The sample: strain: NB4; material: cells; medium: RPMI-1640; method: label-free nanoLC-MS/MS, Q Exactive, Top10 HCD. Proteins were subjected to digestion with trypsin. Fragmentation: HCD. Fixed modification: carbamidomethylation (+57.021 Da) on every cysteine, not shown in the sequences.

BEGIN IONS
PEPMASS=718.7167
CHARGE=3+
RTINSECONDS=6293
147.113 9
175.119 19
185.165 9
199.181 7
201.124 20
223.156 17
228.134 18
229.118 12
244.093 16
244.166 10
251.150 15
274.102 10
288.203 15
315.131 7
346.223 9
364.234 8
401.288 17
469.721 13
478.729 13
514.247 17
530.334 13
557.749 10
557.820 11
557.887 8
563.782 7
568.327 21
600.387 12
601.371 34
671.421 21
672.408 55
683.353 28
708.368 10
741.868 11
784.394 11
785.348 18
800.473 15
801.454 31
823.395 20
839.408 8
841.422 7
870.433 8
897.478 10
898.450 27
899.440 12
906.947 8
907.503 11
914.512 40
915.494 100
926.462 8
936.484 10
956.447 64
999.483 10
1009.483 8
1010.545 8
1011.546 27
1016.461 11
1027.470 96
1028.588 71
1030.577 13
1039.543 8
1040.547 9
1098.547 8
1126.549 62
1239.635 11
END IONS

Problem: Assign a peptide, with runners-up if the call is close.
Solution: HILGFDTGDAVLNEAAQ(deam)ILR
Assignment confidence: good

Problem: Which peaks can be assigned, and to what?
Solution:
m/z 175.119: y1
m/z 288.203: y2
m/z 401.288: y3
m/z 530.334: y4
m/z 601.371: y5
m/z 672.408: y6
m/z 801.454: y7
m/z 915.494: y8
m/z 1028.588: y9
m/z 251.150: b2
m/z 364.234: b3
m/z 568.327: b5
m/z 683.353: b6
m/z 784.394: b7
m/z 841.422: b8
m/z 956.447: b9
m/z 478.729: b9++
m/z 1027.470: b10
m/z 514.247: b10++
m/z 1126.549: b11
m/z 563.782: b11++
m/z 1239.635: b12
m/z 741.868: b14++
m/z 897.478: y8-H2O
m/z 898.450: y8-NH3
m/z 1011.546: y9-NH3
m/z 346.223: b3-H2O
m/z 469.721: b9-H2O++
m/z 1009.483: b10-H2O
m/z 223.156: a2
m/z 228.134: LN internal
m/z 244.093: NE internal
m/z 274.102: DTG internal
m/z 315.131: NEA internal